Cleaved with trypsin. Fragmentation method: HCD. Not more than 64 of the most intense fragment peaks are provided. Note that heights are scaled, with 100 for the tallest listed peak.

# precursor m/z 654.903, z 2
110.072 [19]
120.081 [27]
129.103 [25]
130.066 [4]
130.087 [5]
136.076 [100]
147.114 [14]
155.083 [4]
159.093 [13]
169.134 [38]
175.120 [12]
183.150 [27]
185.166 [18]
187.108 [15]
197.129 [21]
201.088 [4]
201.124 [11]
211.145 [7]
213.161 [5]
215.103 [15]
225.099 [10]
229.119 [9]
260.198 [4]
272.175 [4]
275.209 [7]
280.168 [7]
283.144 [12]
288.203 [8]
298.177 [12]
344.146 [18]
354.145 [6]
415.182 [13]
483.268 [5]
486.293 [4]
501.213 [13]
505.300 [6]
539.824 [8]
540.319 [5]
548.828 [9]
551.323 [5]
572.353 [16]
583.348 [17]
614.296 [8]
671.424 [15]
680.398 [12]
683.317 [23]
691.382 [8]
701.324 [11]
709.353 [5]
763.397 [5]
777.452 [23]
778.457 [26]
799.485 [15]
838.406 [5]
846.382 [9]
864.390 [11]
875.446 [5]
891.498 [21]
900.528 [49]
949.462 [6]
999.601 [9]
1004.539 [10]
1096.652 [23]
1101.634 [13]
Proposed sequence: LVPVTQVANVIR (almost certain)
Mods: none; Chemical formula: C59H105N17O16; Calculated mass: 1307.7925 Da; Explained intensity: 24%; Cleavages seen: 8 of 11; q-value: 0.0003; Neutral mass: 1307.791 Da
Interpreted peaks: y(1) (175.120); a(2) (185.166); b(2) (213.161); internal PVT-H2O (280.168); y(2) (288.203); internal PVT (298.177); y(10)-H2O²⁺ (539.824); y(10)-NH3²⁺ (540.319); y(10)²⁺ (548.828); y(5) (572.353); y(6) (671.424); y(7) (799.485); y(8) (900.528); y(9) (999.601); y(10) (1096.652)